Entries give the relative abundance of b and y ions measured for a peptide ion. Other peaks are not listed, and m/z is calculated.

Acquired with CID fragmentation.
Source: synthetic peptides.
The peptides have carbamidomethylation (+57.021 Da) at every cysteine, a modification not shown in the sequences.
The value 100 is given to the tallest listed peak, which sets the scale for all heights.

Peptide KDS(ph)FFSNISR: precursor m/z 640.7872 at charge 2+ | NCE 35
244.129 -> 47 <b2>
262.151 -> 24 <y2>
353.136 -> 17 <b5^2>
362.193 -> 2 <y6^2>
375.235 -> 21 <y3>
396.652 -> 3 <b6^2>
411.128 -> 13 <b3>
435.727 -> 5 <y7^2>
453.673 -> 17 <b7^2>
489.278 -> 25 <y4>
510.215 -> 7 <b8^2>
519.226 -> 3 <y8^2>
553.731 -> 6 <b9^2>
558.196 -> 7 <b4>
576.310 -> 91 <y5>
576.740 -> 47 <y9^2>
705.264 -> 16 <b5>
723.378 -> 63 <y6>
792.296 -> 4 <b6>
870.447 -> 100 <y7>
906.339 -> 3 <b7>
1019.423 -> 21 <b8>
1037.445 -> 35 <y8>
1106.455 -> 4 <b9>
1152.472 -> 19 <y9>

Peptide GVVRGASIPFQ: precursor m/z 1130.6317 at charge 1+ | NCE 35
391.198 -> 16 <y3>
412.267 -> 18 <b4>
469.288 -> 4 <b5>
504.282 -> 4 <y4>
540.325 -> 6 <b6>
591.314 -> 5 <y5>
627.357 -> 17 <b7>
719.372 -> 1 <y7>
740.441 -> 43 <b8>
837.494 -> 4 <b9>
875.473 -> 9 <y8>
974.542 -> 8 <y9>
984.562 -> 100 <b10>
1073.610 -> 3 <y10>

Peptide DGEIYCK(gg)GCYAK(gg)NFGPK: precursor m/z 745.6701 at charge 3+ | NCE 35
244.166 -> 4 <y2>
301.187 -> 6 <y3>
302.098 -> 35 <b3>
402.722 -> 2 <y6^2>
415.182 -> 14 <b4>
438.240 -> 9 <y7^2>
448.255 -> 5 <y4>
519.772 -> 17 <y8^2>
562.298 -> 15 <y5>
578.246 -> 6 <b5>
599.237 -> 4 <b9^2>
599.787 -> 13 <y9^2>
628.298 -> 40 <y10^2>
680.768 -> 2 <b10^2>
716.287 -> 3 <b11^2>
749.367 -> 3 <y11^2>
804.436 -> 15 <y6>
829.382 -> 32 <y12^2>
837.356 -> 4 <b12^2>
875.473 -> 16 <y7>
894.377 -> 3 <b13^2>
910.914 -> 3 <y13^2>
967.912 -> 100 <b14^2>
980.414 -> 7 <b7>
996.422 -> 3 <b15^2>
1031.977 -> 7 <y15^2>
1037.436 -> 3 <b8>
1038.537 -> 10 <y8>
1044.949 -> 2 <b16^2>
1060.488 -> 1 <y16^2>
1197.466 -> 2 <b9>
1198.567 -> 4 <y9>
1255.589 -> 3 <y10>

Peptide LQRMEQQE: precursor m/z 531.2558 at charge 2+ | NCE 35
242.150 -> 16 <b2>
265.149 -> 5 <b4^2>
276.119 -> 19 <y2>
393.700 -> 24 <b6^2>
398.251 -> 35 <b3>
404.178 -> 11 <y3>
410.685 -> 3 <y6^2>
457.729 -> 100 <b7^2>
474.714 -> 5 <y7^2>
658.334 -> 51 <b5>
664.261 -> 14 <y5>
786.393 -> 78 <b6>
820.362 -> 35 <y6>
914.451 -> 22 <b7>

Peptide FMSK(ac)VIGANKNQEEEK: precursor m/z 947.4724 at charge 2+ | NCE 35
276.155 -> 2 <y2>
279.116 -> 1 <b2>
366.148 -> 2 <b3>
405.198 -> 4 <y3>
534.241 -> 4 <y4>
536.254 -> 4 <b4>
559.805 -> 2 <b10^2>
616.826 -> 8 <b11^2>
630.315 -> 3 <y11^2>
635.322 -> 10 <b5>
662.299 -> 4 <y5>
679.849 -> 4 <y12^2>
745.377 -> 4 <b13^2>
748.406 -> 7 <b6>
764.902 -> 7 <y13^2>
776.342 -> 19 <y6>
805.428 -> 3 <b7>
808.418 -> 35 <y14^2>
809.898 -> 3 <b14^2>
873.938 -> 6 <y15^2>
874.420 -> 5 <b15^2>
876.465 -> 5 <b8>
904.437 -> 11 <y7>
990.508 -> 2 <b9>
1018.480 -> 27 <y8>
1089.517 -> 18 <y9>
1118.603 -> 3 <b10>
1146.539 -> 100 <y10>
1232.646 -> 5 <b11>
1259.623 -> 75 <y11>
1358.691 -> 21 <y12>
1360.704 -> 6 <b12>
1489.747 -> 11 <b13>
1615.829 -> 3 <y14>
1618.789 -> 16 <b14>
1747.832 -> 4 <b15>

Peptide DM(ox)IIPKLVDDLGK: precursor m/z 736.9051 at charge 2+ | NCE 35
263.070 -> 19 <b2>
317.218 -> 11 <y3>
376.154 -> 29 <b3>
432.245 -> 11 <y4>
444.263 -> 1 <y8^2>
489.238 -> 7 <b4>
492.790 -> 4 <y9^2>
547.272 -> 4 <y5>
549.332 -> 3 <y10^2>
605.874 -> 5 <y11^2>
646.341 -> 5 <y6>
679.392 -> 24 <y12^2>
714.385 -> 2 <b6>
759.425 -> 4 <y7>
827.470 -> 1 <b7>
887.520 -> 2 <y8>
926.538 -> 2 <b8>
984.572 -> 100 <y9>
1041.565 -> 9 <b9>
1097.656 -> 12 <y10>
1156.592 -> 11 <b10>
1210.741 -> 4 <y11>
1269.676 -> 2 <b11>

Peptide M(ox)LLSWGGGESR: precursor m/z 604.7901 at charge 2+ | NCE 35
175.119 -> 1 <y1>
261.127 -> 26 <b2>
262.151 -> 8 <y2>
374.211 -> 47 <b3>
391.194 -> 2 <y3>
448.215 -> 6 <y4>
461.243 -> 13 <b4>
474.730 -> 4 <y9^2>
505.237 -> 16 <y5>
531.272 -> 2 <y10^2>
562.258 -> 73 <y6>
647.322 -> 9 <b5>
704.344 -> 9 <b6>
748.337 -> 42 <y7>
761.365 -> 2 <b7>
818.387 -> 3 <b8>
835.369 -> 100 <y8>
947.429 -> 16 <b9>
948.453 -> 47 <y9>
1034.461 -> 1 <b10>
1061.537 -> 2 <y10>

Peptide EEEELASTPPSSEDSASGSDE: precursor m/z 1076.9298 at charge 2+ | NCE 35
388.135 -> 2 <b3>
494.173 -> 2 <y5>
630.262 -> 5 <b5>
652.242 -> 3 <y7>
701.299 -> 9 <b6>
788.331 -> 6 <b7>
889.379 -> 34 <b8>
983.344 -> 3 <y10>
986.431 -> 1 <b9>
1083.484 -> 1 <b10>
1167.428 -> 3 <y12>
1170.516 -> 3 <b11>
1264.481 -> 100 <y13>
1365.529 -> 6 <y14>
1452.561 -> 6 <y15>
1523.598 -> 3 <y16>
1765.725 -> 1 <y18>

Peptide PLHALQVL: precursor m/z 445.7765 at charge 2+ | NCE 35
132.102 -> 4 <y1>
231.170 -> 17 <y2>
330.695 -> 49 <b6^2>
348.203 -> 3 <b3>
359.229 -> 6 <y3>
380.229 -> 100 <b7^2>
419.240 -> 6 <b4>
472.313 -> 3 <y4>
532.324 -> 15 <b5>
543.350 -> 1 <y5>
660.383 -> 65 <b6>
759.451 -> 32 <b7>

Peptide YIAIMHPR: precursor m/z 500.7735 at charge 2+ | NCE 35
175.119 -> 1 <y1>
270.639 -> 3 <y4^2>
272.172 -> 17 <y2>
277.155 -> 24 <b2>
327.181 -> 2 <y5^2>
348.192 -> 22 <b3>
362.700 -> 53 <y6^2>
409.231 -> 22 <y3>
419.242 -> 8 <y7^2>
461.276 -> 9 <b4>
540.271 -> 45 <y4>
592.316 -> 6 <b5>
653.355 -> 24 <y5>
724.392 -> 100 <y6>
729.375 -> 16 <b6>

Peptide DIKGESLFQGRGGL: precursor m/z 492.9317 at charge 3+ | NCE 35
189.123 -> 1 <y2>
201.627 -> 8 <y4^2>
229.118 -> 6 <b2>
230.137 -> 1 <y5^2>
246.145 -> 2 <y3>
294.167 -> 29 <y6^2>
315.658 -> 1 <b6^2>
357.213 -> 5 <b3>
367.701 -> 93 <y7^2>
372.200 -> 10 <b7^2>
402.246 -> 5 <y4>
414.235 -> 4 <b4>
424.243 -> 4 <y8^2>
445.735 -> 48 <b8^2>
459.267 -> 97 <y5>
467.759 -> 6 <y9^2>
509.764 -> 32 <b9^2>
532.280 -> 1 <y10^2>
538.275 -> 4 <b10^2>
543.277 -> 6 <b5>
560.791 -> 4 <y11^2>
587.326 -> 100 <y6>
616.325 -> 21 <b11^2>
624.838 -> 19 <y12^2>
630.309 -> 14 <b6>
644.836 -> 3 <b12^2>
673.347 -> 41 <b13^2>
681.380 -> 1 <y13^2>
734.394 -> 19 <y7>
743.393 -> 85 <b7>
890.462 -> 15 <b8>

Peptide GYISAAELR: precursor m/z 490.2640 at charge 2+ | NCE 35
175.119 -> 4 <y1>
221.092 -> 18 <b2>
288.203 -> 41 <y2>
334.176 -> 30 <b3>
380.222 -> 26 <y7^2>
417.246 -> 16 <y3>
421.208 -> 16 <b4>
461.753 -> 19 <y8^2>
559.320 -> 24 <y5>
563.282 -> 12 <b6>
646.352 -> 100 <y6>
692.325 -> 7 <b7>
759.436 -> 31 <y7>
805.409 -> 5 <b8>